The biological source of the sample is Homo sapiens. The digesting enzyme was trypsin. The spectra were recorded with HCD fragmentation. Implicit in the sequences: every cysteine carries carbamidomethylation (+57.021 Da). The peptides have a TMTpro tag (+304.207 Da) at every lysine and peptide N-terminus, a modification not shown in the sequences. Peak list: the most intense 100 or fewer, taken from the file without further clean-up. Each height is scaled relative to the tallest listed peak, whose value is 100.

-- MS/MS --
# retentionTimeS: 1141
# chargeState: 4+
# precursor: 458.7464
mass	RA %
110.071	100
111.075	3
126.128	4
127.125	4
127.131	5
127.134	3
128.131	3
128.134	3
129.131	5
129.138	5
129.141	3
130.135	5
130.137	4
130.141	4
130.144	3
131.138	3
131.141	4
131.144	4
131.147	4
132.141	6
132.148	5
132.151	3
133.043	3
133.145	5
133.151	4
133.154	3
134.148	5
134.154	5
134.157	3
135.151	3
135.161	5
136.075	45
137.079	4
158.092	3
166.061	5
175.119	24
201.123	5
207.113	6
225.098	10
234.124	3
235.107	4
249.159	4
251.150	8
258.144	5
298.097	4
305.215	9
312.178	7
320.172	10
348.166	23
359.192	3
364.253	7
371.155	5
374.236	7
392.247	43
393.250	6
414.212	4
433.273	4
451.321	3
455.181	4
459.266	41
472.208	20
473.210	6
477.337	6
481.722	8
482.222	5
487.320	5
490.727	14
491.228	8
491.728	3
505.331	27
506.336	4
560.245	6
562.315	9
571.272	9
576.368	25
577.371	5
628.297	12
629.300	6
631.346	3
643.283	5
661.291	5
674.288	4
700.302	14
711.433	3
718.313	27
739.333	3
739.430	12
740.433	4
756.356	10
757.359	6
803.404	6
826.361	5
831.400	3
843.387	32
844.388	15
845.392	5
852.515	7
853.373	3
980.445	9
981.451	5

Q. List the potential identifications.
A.
1) SLAYIHSQGVCHR, confident

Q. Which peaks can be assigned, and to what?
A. 110.071: imm(H), 111.075: imm(H)+i, 126.128: tag reporter, 127.125: tag reporter, 127.131: tag reporter, 127.134: tag reporter, 128.131: tag reporter, 128.134: tag reporter, 129.131: tag reporter, 129.138: tag reporter, 129.141: tag reporter, 130.135: tag reporter, 130.137: tag reporter, 130.141: tag reporter, 130.144: tag reporter, 131.138: tag reporter, 131.141: tag reporter, 131.144: tag reporter, 131.147: tag reporter, 132.141: tag reporter, 132.148: tag reporter, 132.151: tag reporter, 133.043: imm(C(cam)), 133.145: tag reporter, 133.151: tag reporter, 133.154: tag reporter, 134.148: tag reporter, 134.154: tag reporter, 134.157: tag reporter, 135.151: tag reporter, 135.161: tag reporter, 136.075: imm(Y), 137.079: imm(Y)+i, 158.092: y1-17, 175.119: y1, 207.113: internal-AY-28, 225.098: internal-HS, 235.107: internal-AY, 251.150: internal-IH, 298.097: internal-CH, 305.215: intact tag, 312.178: y2, 364.253: a1, 392.247: b1, 393.250: b1+i, 414.212: internal-YIH, 455.181: y3-17, 472.208: y3, 473.210: y3+i, 477.337: a2, 481.722: y8-18^2, 482.222: y8-18^2+i, 487.320: b2-18, 490.727: y8^2, 491.228: y8^2+i, 491.728: y8^2+2i, 505.331: b2, 506.336: b2+i, 571.272: y4, 576.368: b3, 577.371: b3+i, 628.297: y5, 629.300: y5+i, 631.346: b9^2, 711.433: a4, 739.333: y6-17, 739.430: b4, 740.433: b4+i, 756.356: y6, 757.359: y6+i, 826.361: y7-17, 843.387: y7, 844.388: y7+i, 845.392: y7+2i, 852.515: b5, 980.445: y8, 981.451: y8+i